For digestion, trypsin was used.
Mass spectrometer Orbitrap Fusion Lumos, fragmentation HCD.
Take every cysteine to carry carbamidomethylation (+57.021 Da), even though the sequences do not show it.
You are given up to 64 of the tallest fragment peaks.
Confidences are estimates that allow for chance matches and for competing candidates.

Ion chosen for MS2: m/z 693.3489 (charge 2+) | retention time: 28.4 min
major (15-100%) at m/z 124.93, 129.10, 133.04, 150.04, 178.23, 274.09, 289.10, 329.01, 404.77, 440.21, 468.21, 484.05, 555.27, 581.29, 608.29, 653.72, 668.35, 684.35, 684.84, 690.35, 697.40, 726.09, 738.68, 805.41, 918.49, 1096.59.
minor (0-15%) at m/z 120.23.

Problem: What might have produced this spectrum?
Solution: GLCHLHLEHNR, probability 99%

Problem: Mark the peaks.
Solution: {"a4": 440.21, "b4": 468.21, "y4": 555.27, "b5": 581.29, "y9++": 608.29, "y5": 668.35, "p-H2O++": 684.35, "p-NH3++": 684.84, "y6": 805.41, "y7": 918.49}

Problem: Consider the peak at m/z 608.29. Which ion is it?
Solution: m/z 608.29 represents y9++, namely the last 9 residues (CHLHLEHNR), charge 2+.

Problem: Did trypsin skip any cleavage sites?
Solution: No missed sites.

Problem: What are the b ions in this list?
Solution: b4 and b5.

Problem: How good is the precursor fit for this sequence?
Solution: The deviation from the calculated m/z of 693.3464 is +3.6 ppm.